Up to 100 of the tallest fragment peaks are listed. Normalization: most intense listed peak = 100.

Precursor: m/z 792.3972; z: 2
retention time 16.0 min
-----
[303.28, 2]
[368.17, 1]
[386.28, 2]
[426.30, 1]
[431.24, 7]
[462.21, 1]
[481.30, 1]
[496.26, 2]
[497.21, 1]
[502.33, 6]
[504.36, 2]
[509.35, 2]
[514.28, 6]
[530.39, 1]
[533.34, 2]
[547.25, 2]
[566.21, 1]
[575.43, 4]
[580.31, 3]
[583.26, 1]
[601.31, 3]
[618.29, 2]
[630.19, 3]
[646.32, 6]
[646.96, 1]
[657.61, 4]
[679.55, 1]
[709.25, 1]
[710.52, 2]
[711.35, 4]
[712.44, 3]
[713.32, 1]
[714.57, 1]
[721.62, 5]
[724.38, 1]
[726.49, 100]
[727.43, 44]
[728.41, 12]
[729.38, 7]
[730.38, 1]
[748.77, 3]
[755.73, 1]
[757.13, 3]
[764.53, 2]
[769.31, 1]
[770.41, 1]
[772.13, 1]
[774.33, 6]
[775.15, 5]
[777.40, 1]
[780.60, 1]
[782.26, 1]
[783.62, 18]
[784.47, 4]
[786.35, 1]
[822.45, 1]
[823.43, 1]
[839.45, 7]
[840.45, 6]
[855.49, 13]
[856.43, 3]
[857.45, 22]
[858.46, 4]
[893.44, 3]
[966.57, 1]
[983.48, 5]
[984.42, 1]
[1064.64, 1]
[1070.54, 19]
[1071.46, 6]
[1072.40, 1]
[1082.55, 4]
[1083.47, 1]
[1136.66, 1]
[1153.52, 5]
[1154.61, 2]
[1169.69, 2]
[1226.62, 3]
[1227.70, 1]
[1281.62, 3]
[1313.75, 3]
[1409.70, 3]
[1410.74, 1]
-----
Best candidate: AAQSGVSQQPQAQQR, 99%
Theoretical neutral mass: 1582.7812 Da
Error: -0.8 ppm
Share of listed intensity explained: 53%
Bond coverage: 12 of 14
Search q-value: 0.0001
From protein: Sorbin and SH3 domain containing 1 (Sorbs1, A0A5F8MPJ2)
Protein's organism: Mus musculus
Precursor neutral mass: 1582.780 Da
Residues the ladder does not order: G5-V6, P10-Q11
What each peak is: y(2)+ at 303.28 | y(3)+ at 431.24 | y(4)+ at 502.33 | b(6)+ at 514.28 | b(7)+ at 601.31 | b(8)-H2O+ at 711.35 | y(13)++ at 721.62 | y(6)+ at 727.43 | y(6)+ iso1 at 728.41 | b(8)+ at 729.38 | b(8)+ iso1 at 730.38 | y(14)++ at 757.13 | parent-H2O++ at 783.62 | b(9)-H2O+ at 839.45 | y(7)+ at 855.49 | y(7)+ iso1 at 856.43 | b(9)+ at 857.45 | b(9)+ iso1 at 858.46 | y(8)+ at 983.48 | y(8)+ iso1 at 984.42 | y(9)+ at 1070.54 | y(9)+ iso1 at 1071.46 | b(11)+ at 1082.55 | b(11)+ iso1 at 1083.47 | b(12)+ at 1153.52 | b(12)+ iso1 at 1154.61 | y(11)+ at 1226.62 | y(11)+ iso1 at 1227.70 | b(13)+ at 1281.62 | y(12)+ at 1313.75 | b(14)+ at 1409.70 | b(14)+ iso1 at 1410.74

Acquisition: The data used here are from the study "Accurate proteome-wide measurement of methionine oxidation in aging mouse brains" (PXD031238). The material is from Mus musculus. Protein digestion was performed with trypsin. Fragmentation was carried out by CID, with Orbitrap Fusion Lumos as the instrument. MS2 resolution: low (0.5 m/z tolerance).